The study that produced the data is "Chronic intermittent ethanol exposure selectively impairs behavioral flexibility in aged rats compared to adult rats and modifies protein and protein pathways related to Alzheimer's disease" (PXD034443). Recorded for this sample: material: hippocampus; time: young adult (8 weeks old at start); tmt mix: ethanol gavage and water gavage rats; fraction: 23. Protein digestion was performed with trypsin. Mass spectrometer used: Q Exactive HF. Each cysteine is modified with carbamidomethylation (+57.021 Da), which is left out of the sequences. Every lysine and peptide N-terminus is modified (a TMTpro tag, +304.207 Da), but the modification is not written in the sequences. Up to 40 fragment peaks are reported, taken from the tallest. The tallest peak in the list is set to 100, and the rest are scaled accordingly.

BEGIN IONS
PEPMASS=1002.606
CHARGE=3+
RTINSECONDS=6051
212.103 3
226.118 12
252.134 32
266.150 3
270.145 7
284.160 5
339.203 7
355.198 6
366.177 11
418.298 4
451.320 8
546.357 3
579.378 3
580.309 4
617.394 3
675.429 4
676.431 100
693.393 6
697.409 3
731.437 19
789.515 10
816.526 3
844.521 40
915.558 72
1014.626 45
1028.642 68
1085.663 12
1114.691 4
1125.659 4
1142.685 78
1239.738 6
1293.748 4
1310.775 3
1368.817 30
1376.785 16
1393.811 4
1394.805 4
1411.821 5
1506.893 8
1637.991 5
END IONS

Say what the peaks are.
internal-NP 212.103, internal-PQ 226.118, internal-PAT-H2O 252.134, internal-PSV-H2O 266.150, internal-PAT 270.145, internal-PSV 284.160, internal-PQI 339.203, internal-PSVA 355.198, b1 418.298, y1 451.320, b2 546.357, y3 579.378, internal-PSVAPQ 580.309, b3 617.394, y4 676.431, b4 731.437, y5 789.515, a5 816.526, b5 844.521, b6 915.558, y7 1014.626, b7 1028.642, y8 1085.663, a8 1114.691, b8-NH3 1125.659, b8 1142.685, b9 1239.738, b10-NH3 1293.748, b10 1310.775, y11 1368.817, b11-H2O 1393.811, b11-NH3 1394.805, b11 1411.821, b12-H2O 1506.893, b13 1637.991

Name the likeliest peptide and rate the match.
1. IQANLAINPATLLPSVAPQIPGAK (0.99)

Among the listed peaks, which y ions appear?
y1, y3, y4, y5, y7, y8 and y11.

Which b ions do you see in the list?
b1, b2, b3, b4, b5, b6, b7, b8, b9, b10, b11 and b13.